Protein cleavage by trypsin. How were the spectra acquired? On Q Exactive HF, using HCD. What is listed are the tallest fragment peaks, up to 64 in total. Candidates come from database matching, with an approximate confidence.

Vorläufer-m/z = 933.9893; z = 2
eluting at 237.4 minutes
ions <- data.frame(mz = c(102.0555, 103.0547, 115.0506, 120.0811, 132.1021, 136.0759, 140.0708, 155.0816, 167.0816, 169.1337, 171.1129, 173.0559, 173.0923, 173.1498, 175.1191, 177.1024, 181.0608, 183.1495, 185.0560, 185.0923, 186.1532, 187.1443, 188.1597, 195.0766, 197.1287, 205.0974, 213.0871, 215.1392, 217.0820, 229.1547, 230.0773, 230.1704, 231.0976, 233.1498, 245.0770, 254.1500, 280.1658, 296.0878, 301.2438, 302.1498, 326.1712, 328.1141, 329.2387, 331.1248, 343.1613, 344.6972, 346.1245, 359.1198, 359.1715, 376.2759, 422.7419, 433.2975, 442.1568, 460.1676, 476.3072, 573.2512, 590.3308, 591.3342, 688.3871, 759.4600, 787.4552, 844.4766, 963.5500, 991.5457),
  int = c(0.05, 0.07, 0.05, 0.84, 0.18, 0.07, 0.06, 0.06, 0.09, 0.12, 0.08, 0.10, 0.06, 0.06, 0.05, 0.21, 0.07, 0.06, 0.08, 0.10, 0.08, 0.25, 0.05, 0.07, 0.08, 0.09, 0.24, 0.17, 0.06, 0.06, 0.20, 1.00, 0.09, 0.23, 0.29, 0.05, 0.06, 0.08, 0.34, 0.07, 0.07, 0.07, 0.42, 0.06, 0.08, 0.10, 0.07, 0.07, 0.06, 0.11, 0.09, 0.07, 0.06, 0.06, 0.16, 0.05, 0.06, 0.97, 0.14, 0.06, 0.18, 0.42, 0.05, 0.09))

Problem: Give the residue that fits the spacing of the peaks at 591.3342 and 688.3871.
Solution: Between the peaks lies a gap of 97.0529, matching proline (P), for which the residue mass is 97.0528.

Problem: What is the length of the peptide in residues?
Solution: A total of 16 residues.

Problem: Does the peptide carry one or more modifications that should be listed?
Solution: Yes - a TMT 6/10/11-plex tag on the N-terminus.

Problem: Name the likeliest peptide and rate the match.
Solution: (tmt)-VFDPVGFATLGGDETL 0.99

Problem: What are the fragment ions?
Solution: 102.0555 E immonium; 115.0506 internal-GG; 120.0811 F immonium; 132.1021 y1; 155.0816 internal-AT-H2O; 169.1337 internal-PV-CO; 171.1129 internal-LG; 173.0559 internal-GD; 173.0923 internal-AT; 177.1024 internal-GF-CO; 185.0923 internal-DP-CO; 197.1287 internal-PV; 205.0974 internal-GF; 213.0871 internal-DP; 215.1392 y2-H2O; 217.0820 internal-DE-CO; 230.0773 internal-GGD; 230.1704 cleaved tag; 231.0976 internal-ET; 233.1498 y2; 245.0770 internal-DE; 254.1500 internal-PVG; 301.2438 a1; 328.1141 internal-DET-H2O; 329.2387 b1; 343.1613 internal-LGGD; 346.1245 internal-DET; 359.1198 internal-GGDE; 476.3072 b2; 573.2512 y6-H2O; 591.3342 b3; 688.3871 b4; 759.4600 a5; 787.4552 b5; 844.4766 b6; 963.5500 a7; 991.5457 b7

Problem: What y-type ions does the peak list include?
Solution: y1 and y2.

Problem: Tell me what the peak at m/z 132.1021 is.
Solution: m/z 132.1021 is identified as y1, representing the last residue (L), charge 1+.

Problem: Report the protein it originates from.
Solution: Light harvesting protein (Lhcf58, R1DMQ2), residues 29 to 44 (other genes whose proteins hold it: 3).

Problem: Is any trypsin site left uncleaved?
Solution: No missed cleavages.